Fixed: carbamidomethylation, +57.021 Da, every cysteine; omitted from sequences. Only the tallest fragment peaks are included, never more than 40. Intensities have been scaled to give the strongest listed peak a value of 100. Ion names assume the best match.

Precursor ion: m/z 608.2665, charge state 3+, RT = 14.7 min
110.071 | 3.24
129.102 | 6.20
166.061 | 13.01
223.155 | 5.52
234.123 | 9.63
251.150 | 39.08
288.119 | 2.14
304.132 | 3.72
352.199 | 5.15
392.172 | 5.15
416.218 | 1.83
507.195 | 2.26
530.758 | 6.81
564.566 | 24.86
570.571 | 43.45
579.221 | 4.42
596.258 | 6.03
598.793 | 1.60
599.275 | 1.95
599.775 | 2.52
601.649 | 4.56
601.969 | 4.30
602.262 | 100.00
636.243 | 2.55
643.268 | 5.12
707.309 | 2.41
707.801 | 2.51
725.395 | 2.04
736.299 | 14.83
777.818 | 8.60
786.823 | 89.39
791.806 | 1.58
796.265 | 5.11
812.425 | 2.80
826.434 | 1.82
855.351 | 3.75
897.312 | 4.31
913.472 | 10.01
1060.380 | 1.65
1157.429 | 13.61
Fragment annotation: p-H2O³⁺ at 602.262; y13²⁺ at 786.823; y14³⁺ at 570.571; b2 at 251.150; y12²⁺ at 736.299; y9 at 1157.429; y13-H2O²⁺ at 777.818; a2 at 223.155; b3 at 352.199; y3 at 392.172; y10²⁺ at 643.268; y6 at 796.265; y9²⁺ at 579.221; y7 at 897.312; y14²⁺ at 855.351; H immonium at 110.071; y5 at 636.243; y11²⁺ at 707.801; b12-H2O²⁺ at 707.309; y4 at 507.195; int TGE at 288.119; y8 at 1060.380
Interpretation: IHTGEKPYTCEDCGR
Assignment confidence: firm, 99%
Elemental formula: C74H115N23O27S2
Calculated monoisotopic mass: 1821.7774 Da
Precursor error: +0.1 ppm
Cleavages seen: 12 of 14
Precursor neutral mass: 1821.778 Da
Residues whose order the peaks leave open: C13-R15

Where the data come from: The sample: run type: standard. Fragment ions were generated by HCD. Material: synthetic peptides.